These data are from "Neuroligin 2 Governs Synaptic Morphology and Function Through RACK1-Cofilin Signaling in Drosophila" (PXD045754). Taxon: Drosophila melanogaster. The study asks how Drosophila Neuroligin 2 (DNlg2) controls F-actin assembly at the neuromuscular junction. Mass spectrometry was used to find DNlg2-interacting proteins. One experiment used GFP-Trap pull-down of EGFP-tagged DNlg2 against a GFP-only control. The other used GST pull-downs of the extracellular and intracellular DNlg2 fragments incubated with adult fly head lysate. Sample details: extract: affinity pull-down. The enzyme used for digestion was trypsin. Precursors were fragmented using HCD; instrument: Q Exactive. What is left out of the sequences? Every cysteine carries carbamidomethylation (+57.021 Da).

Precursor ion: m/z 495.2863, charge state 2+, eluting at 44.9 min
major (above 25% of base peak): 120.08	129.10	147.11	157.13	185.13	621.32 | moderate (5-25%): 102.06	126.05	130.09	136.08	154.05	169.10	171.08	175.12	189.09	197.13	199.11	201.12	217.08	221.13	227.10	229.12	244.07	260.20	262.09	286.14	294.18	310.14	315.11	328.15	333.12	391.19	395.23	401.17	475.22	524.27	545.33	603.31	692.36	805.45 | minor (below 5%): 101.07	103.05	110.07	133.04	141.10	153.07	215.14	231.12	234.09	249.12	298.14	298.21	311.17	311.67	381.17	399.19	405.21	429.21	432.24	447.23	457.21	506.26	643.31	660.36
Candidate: AIIAPETFK, probability 99%
Error: -1.3 ppm; Bond coverage: 7 of 8; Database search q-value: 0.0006; Protein: Medium-chain acyl-CoA ligase ACSF2, mitochondrial (Acsf2, Q9VMR6); Protein positions: 149-157; Observed mass: 988.558 Da
Peak assignments:
E immonium: 102.06
F immonium: 120.08
y1-H2O: 129.10
y1-NH3: 130.09
int(AP-CO): 141.10
y1: 147.11
a2: 157.13
int(AP): 169.10
b2: 185.13
int(PE-CO): 199.11
int(TF-CO): 221.13
int(PE): 227.10
int(TF): 249.12
y2: 294.18
int(APE): 298.14
b3: 298.21
int(PET-H2O): 310.14
y5²⁺: 311.17
int(PET): 328.15
y3: 395.23
int(APET): 399.19
int(PETF): 475.22
y4-H2O: 506.26
y4: 524.27
y5-H2O: 603.31
y5: 621.32
y6: 692.36
y7: 805.45